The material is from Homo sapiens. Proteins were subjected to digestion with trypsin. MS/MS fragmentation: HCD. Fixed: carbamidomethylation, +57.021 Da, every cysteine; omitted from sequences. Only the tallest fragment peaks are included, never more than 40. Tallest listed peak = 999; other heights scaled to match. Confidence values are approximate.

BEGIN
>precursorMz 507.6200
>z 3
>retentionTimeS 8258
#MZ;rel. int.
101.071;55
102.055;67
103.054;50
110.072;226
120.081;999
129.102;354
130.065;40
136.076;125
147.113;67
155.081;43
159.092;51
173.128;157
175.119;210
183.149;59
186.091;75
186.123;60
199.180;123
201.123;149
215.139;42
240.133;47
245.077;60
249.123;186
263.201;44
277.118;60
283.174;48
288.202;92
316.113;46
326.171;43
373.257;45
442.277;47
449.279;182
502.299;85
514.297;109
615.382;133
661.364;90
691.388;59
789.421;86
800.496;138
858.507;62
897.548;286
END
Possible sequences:
  FESLFPGKLEVVR, probability 0.99
PTMs: none
Chemical formula: C72H113N17O19
Calculated mass: 1519.8399 Da
Precursor mass error: -1.1 ppm
Matched intensity: 60%
Backbone bonds with an ion: 7 of 12
Protein match: Protein flightless-1 homolog (FLII, Q13045)
Species: Homo sapiens
Observed mass: 1519.838 Da
Explained peaks: [(102.055, "imm(E)"), (120.081, "imm(F)"), (155.081, "internal PG"), (173.128, "internal SL-CO"), (175.119, "y1"), (186.123, "internal GK"), (201.123, "internal SL"), (249.123, "a2"), (277.118, "b2"), (283.174, "internal PGK"), (373.257, "y3"), (449.279, "y8^2"), (502.299, "y4"), (514.297, "y9-NH3^2"), (615.382, "y5"), (800.496, "y7"), (897.548, "y8")]